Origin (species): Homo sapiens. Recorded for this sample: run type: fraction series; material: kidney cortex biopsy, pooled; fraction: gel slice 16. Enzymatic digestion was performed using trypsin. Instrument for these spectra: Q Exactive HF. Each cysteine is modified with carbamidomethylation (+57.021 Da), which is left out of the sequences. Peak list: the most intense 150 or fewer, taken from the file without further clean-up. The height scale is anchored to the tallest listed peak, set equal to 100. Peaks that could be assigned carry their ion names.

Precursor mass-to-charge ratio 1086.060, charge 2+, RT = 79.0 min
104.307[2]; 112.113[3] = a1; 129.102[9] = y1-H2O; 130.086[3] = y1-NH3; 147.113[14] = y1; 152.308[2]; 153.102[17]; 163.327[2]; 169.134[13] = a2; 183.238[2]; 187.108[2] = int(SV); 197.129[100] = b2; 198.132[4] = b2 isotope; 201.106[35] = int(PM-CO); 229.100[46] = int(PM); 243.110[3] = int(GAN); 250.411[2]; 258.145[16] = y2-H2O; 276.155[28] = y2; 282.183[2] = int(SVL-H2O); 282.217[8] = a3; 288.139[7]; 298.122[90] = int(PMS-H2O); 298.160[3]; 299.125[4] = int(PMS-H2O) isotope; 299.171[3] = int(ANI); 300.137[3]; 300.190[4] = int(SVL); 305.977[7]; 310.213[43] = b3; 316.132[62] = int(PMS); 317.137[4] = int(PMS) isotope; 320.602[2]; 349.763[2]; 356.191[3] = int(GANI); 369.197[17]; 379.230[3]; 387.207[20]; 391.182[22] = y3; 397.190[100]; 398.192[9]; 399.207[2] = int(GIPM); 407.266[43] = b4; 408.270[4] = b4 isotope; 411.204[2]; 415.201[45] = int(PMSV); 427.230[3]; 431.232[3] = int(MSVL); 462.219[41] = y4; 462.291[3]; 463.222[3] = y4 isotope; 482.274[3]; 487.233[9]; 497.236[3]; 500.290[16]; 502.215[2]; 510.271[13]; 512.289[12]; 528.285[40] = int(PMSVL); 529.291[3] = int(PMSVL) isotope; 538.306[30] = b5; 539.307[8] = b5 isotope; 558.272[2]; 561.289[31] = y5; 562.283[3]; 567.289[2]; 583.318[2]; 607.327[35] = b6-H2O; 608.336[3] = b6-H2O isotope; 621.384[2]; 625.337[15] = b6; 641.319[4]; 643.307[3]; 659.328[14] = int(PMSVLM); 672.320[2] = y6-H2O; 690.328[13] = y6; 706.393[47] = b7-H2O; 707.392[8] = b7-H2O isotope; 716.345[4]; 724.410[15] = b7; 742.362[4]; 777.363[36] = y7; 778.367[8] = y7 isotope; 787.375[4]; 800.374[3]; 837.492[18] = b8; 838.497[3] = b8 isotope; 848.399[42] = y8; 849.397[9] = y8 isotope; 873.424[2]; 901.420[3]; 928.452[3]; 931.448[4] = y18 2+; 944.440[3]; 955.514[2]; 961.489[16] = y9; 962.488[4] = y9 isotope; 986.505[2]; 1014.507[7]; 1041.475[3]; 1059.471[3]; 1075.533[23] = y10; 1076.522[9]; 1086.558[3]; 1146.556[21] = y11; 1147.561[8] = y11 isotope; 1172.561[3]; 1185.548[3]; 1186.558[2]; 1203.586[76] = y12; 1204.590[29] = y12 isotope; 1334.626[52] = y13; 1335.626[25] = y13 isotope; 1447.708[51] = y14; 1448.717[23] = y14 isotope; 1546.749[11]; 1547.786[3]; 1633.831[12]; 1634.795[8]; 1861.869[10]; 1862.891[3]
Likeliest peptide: (+26.02)-LGIPMSVLMGANIASEVADEK (strong)
Modifications: an acetaldehyde adduct on the N-terminus; Calculated monoisotopic mass: 2170.1014 Da; Matched intensity: 78%; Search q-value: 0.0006; Protein: Glycerol-3-phosphate dehydrogenase [NAD(+)], cytoplasmic (GPD1, P21695); Location: 140-160; Protein's organism: Homo sapiens; Neutral mass: 2170.105 Da; Residues the ladder does not order: L1-G2